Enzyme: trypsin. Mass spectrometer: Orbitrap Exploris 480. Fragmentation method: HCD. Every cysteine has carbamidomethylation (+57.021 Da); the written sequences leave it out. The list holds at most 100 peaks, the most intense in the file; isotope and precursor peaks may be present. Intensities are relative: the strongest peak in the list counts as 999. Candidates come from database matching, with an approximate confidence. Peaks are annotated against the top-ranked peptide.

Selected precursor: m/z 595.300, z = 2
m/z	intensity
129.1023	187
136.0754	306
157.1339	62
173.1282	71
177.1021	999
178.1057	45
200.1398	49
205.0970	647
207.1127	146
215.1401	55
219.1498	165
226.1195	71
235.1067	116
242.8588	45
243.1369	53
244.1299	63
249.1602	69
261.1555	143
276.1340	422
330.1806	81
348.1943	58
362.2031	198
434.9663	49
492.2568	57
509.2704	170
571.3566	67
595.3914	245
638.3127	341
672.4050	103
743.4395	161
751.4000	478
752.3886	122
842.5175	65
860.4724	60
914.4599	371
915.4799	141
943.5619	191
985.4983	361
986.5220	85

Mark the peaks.
m/z 261.1555: y(2) +NK
m/z 362.2031: y(3) +T
m/z 509.2704: y(4) +F
m/z 638.3127: y(5) +E
m/z 751.4000: y(6) +I
m/z 914.4599: y(7) +Y
m/z 985.4983: y(8) +A
m/z 205.0970: b(2) +GF
m/z 276.1340: b(3) +A
m/z 129.1023: y(1)-18
m/z 244.1299: y(2)-17
m/z 177.1021: a(2)
m/z 207.1127: int(AY-28)
m/z 235.1067: int(AY)
m/z 348.1943: int(AYI)
m/z 136.0754: Y immonium
m/z 178.1057: a(2) 13C

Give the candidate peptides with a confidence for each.
GFAYIEFTNK 99%